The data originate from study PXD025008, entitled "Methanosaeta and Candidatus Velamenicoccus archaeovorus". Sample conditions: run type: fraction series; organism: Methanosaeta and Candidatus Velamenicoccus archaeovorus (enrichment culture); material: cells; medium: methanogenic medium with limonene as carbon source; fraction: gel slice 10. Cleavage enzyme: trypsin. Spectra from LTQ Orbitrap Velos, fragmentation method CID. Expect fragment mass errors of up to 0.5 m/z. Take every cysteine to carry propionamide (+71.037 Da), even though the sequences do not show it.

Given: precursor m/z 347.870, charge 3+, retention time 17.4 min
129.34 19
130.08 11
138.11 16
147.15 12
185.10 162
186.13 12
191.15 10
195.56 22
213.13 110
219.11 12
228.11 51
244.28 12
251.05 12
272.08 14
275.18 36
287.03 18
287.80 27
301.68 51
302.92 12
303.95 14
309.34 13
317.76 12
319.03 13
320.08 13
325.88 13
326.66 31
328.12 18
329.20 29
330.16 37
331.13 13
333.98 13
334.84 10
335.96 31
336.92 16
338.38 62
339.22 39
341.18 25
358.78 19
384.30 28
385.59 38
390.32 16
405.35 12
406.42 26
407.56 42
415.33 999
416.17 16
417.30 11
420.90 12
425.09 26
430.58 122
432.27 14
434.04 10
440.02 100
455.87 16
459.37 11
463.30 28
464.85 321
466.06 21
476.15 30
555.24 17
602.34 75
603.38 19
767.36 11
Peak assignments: 275.18: y2 +KK; 602.34: y5 +PDD; 301.68: y5++; 415.33: y7++ +LN; 464.85: y8++ +V; 213.13: b2 +IV; 326.66: b6++; 384.30: b7++ +D; 185.10: a2; 603.38: y5 isotope
Candidates:
  IVLNPDDKK (99%)
Explained intensity: 60% | Precursor neutral mass: 1040.588 Da